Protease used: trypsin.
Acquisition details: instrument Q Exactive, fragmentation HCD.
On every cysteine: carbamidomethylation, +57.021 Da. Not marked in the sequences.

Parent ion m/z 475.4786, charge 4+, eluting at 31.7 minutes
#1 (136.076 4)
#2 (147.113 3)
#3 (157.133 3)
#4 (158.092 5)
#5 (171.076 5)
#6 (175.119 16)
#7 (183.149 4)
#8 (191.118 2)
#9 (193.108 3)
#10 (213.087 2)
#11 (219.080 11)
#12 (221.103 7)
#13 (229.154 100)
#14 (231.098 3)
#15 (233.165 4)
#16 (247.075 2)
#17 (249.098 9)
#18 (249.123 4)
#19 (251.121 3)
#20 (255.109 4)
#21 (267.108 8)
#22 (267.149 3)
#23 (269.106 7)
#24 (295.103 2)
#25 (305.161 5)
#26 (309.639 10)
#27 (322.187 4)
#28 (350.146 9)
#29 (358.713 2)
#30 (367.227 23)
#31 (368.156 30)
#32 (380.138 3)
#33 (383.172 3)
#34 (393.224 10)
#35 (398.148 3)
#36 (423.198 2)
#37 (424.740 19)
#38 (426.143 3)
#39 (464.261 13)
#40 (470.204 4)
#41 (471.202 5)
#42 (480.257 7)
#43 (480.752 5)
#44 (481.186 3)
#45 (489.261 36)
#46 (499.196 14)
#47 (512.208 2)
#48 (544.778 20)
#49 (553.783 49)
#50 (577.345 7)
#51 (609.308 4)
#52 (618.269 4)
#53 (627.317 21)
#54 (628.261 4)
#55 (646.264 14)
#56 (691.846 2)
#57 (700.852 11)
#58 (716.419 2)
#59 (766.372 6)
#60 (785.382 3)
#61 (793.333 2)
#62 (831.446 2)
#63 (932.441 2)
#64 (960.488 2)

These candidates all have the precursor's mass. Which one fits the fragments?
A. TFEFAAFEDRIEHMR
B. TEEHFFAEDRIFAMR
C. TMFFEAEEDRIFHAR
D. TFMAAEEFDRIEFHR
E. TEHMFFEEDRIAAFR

Option: E; peptide: TEHMFFEEDRIAAFR. Matched b and y ions stand at 2 for A, 2 for B, 2 for C, 2 for D and 17 for E.

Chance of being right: 0.99
What each peak is:
ion	m/z
y1	175.119
y2	322.187
y3	393.224
y4	464.261
y5	577.345
y6++	367.227
y7++	424.740
y8++	489.261
y9++	553.783
y10++	627.317
y11++	700.852
y12++	766.372
b2	231.098
b3	368.156
b4	499.196
b5	646.264
b6	793.333
y1-NH3	158.092
y2-NH3	305.161
y6-NH3	716.419
y6-NH3++	358.713
y7-NH3	831.446
y8-NH3	960.488
y8-H2O++	480.257
y8-NH3++	480.752
y9-H2O++	544.778
y11-H2O++	691.846
b2-H2O	213.087
b3-H2O	350.146
b4-H2O	481.186
b5-H2O	628.261
a4	471.202
a5	618.269
internal-EH-H2O	249.098
internal-EH	267.108
internal-HM	269.106
internal-EHM-H2O	380.138
internal-EHM	398.148